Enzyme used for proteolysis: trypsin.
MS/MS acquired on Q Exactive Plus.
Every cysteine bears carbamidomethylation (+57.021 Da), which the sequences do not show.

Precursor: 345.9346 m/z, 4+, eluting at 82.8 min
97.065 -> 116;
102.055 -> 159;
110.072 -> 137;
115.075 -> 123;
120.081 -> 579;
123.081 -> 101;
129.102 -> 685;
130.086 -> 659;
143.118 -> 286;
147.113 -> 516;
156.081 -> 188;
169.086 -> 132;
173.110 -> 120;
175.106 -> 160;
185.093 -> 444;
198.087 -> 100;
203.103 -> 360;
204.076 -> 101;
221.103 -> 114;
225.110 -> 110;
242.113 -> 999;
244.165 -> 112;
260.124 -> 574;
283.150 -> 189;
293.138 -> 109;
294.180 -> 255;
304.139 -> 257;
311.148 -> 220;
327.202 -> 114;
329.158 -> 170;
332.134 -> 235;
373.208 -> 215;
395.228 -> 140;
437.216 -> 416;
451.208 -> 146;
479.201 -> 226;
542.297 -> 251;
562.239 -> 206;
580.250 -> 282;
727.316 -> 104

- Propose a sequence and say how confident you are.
  TTGIVETHFTFK [confident, 99%]

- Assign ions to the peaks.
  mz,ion
102.06,immonium E
110.07,immonium H
120.08,immonium F
129.10,y1-H2O
130.09,y1-NH3
147.11,y1
175.11,a2
185.09,b2-H2O
203.10,b2
242.11,b3-H2O
260.12,b3
294.18,y2
373.21,b4
395.23,y3
542.30,y4

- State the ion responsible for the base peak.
  m/z 242.113 corresponds to b3-H2O, i.e. the first 3 residues (TTG), charge 1+ after loss of water.

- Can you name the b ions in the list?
  b2, b3 and b4.

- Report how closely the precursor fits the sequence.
  The m/z calculates to 345.9344, so the error is +0.6 ppm.

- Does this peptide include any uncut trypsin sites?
  No, none.